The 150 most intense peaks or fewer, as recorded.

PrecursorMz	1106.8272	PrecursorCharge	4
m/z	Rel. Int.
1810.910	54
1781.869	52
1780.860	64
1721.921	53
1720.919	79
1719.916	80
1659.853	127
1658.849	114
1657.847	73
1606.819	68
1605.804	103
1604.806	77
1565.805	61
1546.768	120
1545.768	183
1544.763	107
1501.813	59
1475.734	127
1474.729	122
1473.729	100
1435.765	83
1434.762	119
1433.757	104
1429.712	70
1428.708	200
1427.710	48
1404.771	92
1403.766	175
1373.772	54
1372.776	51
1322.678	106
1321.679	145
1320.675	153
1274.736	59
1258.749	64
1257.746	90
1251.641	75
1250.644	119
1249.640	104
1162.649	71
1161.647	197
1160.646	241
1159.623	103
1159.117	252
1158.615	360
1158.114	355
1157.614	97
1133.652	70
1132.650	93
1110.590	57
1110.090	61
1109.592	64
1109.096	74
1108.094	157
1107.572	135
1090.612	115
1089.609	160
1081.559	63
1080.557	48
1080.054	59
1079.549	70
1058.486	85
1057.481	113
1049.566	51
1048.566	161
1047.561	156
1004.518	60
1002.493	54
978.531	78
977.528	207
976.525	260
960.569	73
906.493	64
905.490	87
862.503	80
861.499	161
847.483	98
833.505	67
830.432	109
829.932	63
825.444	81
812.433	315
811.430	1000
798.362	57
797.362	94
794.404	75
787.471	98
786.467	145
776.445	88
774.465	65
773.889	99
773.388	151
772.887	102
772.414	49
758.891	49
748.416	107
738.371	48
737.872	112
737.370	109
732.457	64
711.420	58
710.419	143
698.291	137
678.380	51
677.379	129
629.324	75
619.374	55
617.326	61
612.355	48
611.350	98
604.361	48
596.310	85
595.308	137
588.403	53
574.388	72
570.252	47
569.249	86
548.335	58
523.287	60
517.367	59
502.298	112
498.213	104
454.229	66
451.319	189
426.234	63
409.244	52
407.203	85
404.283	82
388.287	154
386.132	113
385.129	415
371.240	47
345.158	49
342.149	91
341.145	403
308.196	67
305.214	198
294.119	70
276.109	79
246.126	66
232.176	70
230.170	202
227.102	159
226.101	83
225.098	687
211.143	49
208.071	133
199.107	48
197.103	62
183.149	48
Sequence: SHC[Carbamidomethyl]IAEVEK[TMTpro]DAIPENLPPLTADFAEDK[TMTpro]DVC[Carbamidomethyl]K[TMTpro]
Confidence: confident, 99%
Other candidates: none in contention
Modified residues: carbamidomethylation on C3, a TMTpro tag on K9, a TMTpro tag on K27, carbamidomethylation on C30 and a TMTpro tag on K31 | Chemical formula: C175[13C]21H314N42[15N]6O62S2 | Precursor error: -1.5 ppm | Intensity explained: 38% | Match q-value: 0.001 | Protein: Albumin (ALB, P02769) | Position in protein: 310-340
Peak annotations:
197.10  a2
225.10  b2
226.10  b2 M+1
305.21  tag ion
308.20  int LPP
341.15  int PEN
342.15  int PEN M+1
345.16  int C[Carbamidomethyl]IA
385.13  b3
386.13  b3 M+1
409.24  int PPLT
451.32  y1
454.23  int IPEN
498.21  b4
569.25  b5
570.25  b5 M+1
595.31  int PPLTAD
596.31  int PPLTAD M+1
611.35  y2
612.36  y2 M+1
619.37  int K[TMTpro]DA
677.38  int EK[TMTpro]D
678.38  int EK[TMTpro]D M+1
698.29  b6
710.42  y3
711.42  y3 M+1
732.46  int K[TMTpro]DAI
737.37  b10^2
737.87  b10^2 M+1
738.37  b10^2 M+2
748.42  int EK[TMTpro]DA
772.89  b11^2
773.39  b11^2 M+1
773.89  b11^2 M+2
776.45  int VEK[TMTpro]D
797.36  b7
798.36  b7 M+1
825.44  y4
1157.61  y15^2
1257.75  y5
1258.75  y5 M+1
1372.78  y6
1373.77  y6 M+1
1473.73  b10
1474.73  b10 M+1
1475.73  b10 M+2
1501.81  y7
1544.76  b11
1545.77  b11 M+1
1546.77  b11 M+2
1657.85  b12
1658.85  b12 M+1
1659.85  b12 M+2
1719.92  y9
1720.92  y9 M+1
1721.92  y9 M+2

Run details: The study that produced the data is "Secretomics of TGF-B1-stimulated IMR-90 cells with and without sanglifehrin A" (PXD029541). Biological source: Homo sapiens. The sample: strain: IMR-90; material: lung fibroblast culture supernatant (secretome); method: TMT multiplexed, Orbitrap Fusion Lumos; extract: tryptic peptides. The digesting enzyme was trypsin.